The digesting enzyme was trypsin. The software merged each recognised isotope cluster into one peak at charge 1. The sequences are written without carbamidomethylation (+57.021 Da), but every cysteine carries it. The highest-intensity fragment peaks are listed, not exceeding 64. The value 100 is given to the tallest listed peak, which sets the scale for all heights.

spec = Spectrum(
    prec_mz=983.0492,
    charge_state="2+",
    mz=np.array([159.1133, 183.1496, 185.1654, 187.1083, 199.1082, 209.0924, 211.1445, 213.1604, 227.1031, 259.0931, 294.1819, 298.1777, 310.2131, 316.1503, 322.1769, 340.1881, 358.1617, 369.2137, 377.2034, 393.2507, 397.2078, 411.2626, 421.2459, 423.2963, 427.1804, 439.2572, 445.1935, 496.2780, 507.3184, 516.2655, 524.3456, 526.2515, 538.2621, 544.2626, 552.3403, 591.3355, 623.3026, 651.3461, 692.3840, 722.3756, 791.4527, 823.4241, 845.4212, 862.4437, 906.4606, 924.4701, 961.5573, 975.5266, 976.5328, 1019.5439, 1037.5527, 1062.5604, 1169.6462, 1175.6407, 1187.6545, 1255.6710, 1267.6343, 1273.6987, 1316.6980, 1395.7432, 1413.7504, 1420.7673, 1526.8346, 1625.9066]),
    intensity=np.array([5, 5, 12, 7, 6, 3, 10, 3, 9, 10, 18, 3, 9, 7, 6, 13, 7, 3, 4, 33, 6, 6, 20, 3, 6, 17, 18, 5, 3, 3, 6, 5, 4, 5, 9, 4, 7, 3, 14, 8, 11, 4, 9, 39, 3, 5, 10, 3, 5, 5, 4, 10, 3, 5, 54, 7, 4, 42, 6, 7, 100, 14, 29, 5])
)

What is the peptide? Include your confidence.
- EPLVLPEPEGIVTTLTEK | 90%

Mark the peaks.
183.1496 = int(PL-CO), 185.1654 = int(LV-CO), 199.1082 = a2, 209.0924 = b2-H2O, 211.1445 = int(PL), 213.1604 = int(LV), 227.1031 = b2, 310.2131 = int(PLV), 322.1769 = b3-H2O, 340.1881 = b3, 377.2034 = y3, 397.2078 = int(PEGI), 411.2626 = a4, 421.2459 = b4-H2O, 423.2963 = int(PLVL), 439.2572 = b4, 496.2780 = int(PEGIV), 524.3456 = a5, 552.3403 = b5, 591.3355 = y5, 623.3026 = int(PEPEGI), 692.3840 = y6, 791.4527 = y7, 961.5573 = y9, 1169.6462 = y11-H2O, 1187.6545 = y11, 1273.6987 = b12, 1316.6980 = y12, 1395.7432 = y13-H2O, 1413.7504 = y13, 1526.8346 = y14, 1625.9066 = y15

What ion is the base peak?
Ion: y13. m/z: 1413.7504. Corresponds to the last 13 residues (PEPEGIVTTLTEK), charge 1+.

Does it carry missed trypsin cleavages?
Zero missed sites.